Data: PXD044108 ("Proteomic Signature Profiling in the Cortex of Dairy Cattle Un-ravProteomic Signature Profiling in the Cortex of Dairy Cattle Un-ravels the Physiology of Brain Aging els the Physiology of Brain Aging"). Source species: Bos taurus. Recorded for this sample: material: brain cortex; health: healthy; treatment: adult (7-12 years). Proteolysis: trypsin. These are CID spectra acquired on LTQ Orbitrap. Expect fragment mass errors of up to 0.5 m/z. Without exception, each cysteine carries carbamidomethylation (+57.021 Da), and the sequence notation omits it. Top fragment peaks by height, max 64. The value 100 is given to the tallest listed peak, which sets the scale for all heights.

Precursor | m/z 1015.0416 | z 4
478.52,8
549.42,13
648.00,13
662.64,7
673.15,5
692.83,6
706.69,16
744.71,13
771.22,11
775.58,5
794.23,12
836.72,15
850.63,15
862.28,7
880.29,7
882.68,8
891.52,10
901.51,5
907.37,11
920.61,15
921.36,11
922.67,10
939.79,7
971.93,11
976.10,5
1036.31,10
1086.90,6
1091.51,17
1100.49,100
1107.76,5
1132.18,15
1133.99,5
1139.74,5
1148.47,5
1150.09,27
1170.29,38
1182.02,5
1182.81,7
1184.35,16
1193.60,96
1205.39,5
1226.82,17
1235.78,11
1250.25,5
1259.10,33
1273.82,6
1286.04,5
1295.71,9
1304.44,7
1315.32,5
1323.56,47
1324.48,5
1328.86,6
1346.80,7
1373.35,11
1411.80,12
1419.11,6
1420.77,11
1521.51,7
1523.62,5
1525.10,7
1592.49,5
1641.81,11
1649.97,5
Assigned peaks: 549.42 is y5; 775.58 is y7; 744.71 is y14^2; 794.23 is y15^2; 850.63 is y16^2; 907.37 is y17^2; 971.93 is y18^2; 1036.31 is y19^2; 1100.49 is y20^2; 1150.09 is y21^2; 1193.60 is y22^2; 1259.10 is y23^2; 1323.56 is y24^2; 1373.35 is y25^2; 1411.80 is b13; 706.69 is b13^2; 771.22 is b14^2; 836.72 is b15^2; 1641.81 is b30^2; 1250.25 is y23-H2O^2; 1148.47 is b11-NH3; 1295.71 is b12-NH3; 1523.62 is b14-NH3
Top candidate: QFAAIHAEAPEFVEMSVEQ(deam)EILVTGIKVVDLLAPYAK
Probability: 65%